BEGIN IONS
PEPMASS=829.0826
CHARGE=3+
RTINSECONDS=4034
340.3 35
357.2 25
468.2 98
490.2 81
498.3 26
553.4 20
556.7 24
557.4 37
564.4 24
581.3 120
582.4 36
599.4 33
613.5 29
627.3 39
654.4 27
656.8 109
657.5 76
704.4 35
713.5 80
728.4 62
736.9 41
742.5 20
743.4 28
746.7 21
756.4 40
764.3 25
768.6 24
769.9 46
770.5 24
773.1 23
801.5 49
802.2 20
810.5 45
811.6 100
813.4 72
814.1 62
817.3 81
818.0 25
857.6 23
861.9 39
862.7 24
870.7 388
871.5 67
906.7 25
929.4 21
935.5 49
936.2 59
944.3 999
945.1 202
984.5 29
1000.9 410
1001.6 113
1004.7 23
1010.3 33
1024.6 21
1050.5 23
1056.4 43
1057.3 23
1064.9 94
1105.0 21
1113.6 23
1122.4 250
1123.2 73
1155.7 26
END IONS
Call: ELDQLFNSILSLKDLEEC[+57.0215]YR
Assignment confidence: 99%
Alternative assignments: none in contention
Elemental formula: C109H173N27O37S; Calculated mass: 2484.2206 Da; Precursor mass error: +2.1 ppm; Share of listed intensity explained: 60%; Cleavages seen: 13 of 19; Taxon: Bacillus subtilis
Peak annotations: 498.3 y_3+; 627.3 y_4+; 756.4 y_5+; 984.5 y_7+; 656.8 y_10++; 713.5 y_11++; 769.9 y_12++; 813.4 y_13++; 870.7 y_14++; 944.3 y_15++; 1000.9 y_16++; 1064.9 y_17++; 1122.4 y_18++; 599.4 b_5+; 468.2 b_4-H2O+; 581.3 b_5-H2O+; 728.4 b_6-H2O+; 582.4 b_5-H2O+ M+1

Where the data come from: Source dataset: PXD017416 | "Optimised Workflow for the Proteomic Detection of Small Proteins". The biological material was derived from Bacillus subtilis subsp. subtilis str. 168. Recorded for this sample: strain: 168 trp+; material: cells (intracellular proteins); extract: Arg-C digest; method: LTQ Orbitrap Elite, CID. Fragmentation type: CID. Fragment tolerance: 0.5 m/z.